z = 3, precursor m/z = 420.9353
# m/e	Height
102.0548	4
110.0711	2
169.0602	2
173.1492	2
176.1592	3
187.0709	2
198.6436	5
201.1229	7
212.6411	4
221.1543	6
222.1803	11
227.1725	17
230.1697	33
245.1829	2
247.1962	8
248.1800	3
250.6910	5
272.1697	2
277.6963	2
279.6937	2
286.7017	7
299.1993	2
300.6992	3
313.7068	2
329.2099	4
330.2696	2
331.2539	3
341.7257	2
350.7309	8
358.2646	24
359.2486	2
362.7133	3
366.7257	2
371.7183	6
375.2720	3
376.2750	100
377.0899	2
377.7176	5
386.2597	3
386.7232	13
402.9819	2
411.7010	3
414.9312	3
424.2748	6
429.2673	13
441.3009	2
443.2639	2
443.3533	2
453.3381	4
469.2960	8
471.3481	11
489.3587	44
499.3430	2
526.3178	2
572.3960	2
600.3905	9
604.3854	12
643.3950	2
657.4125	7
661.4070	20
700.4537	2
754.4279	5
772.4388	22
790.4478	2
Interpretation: [+229.1629]-KLEGDLK[+229.1629]
Conf.: leaning, 70%
Runners-up: anything else [doubtful, 30%]
Measured neutral mass: 1259.784 Da
Labelled peaks:
- 376.2750: y1+
- 489.3587: y2+
- 230.1697: whole tag
- 358.2646: b1+
- 772.4388: b5+
- 661.4070: y4+
- 227.1725: b2-H2O++
- 386.7232: b5++
- 604.3854: y3+
- 471.3481: b2+
- 600.3905: b3+
- 657.4125: b4+
- 754.4279: b5-H2O+
- 377.7176: b5-H2O++
- 102.0548: immonium E
- 329.2099: b4++
- 453.3381: b2-H2O+
- 300.6992: b3++
- 414.9312: precursor-H2O+++
- 245.1829: y2++
- 572.3960: a3+
- 443.3533: a2+
- 187.0709: internal EG
- 790.4478: y5+
- 330.2696: a1+
- 643.3950: y4-H2O+
- 169.0602: internal EG-H2O
- 443.2639: b6++
- 359.2486: y1-NH3+

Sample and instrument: Sample origin: Mus musculus. The sample: strain: C57BL/6J; material: quadriceps muscle; extract: TiO2 phosphopeptide enrichment (acetyl-lysine flow-through); sex: female; mixed groups: young, aged, aged + Corylin, pooled reference. Proteolysis was carried out with trypsin. Measured on Orbitrap Fusion Lumos.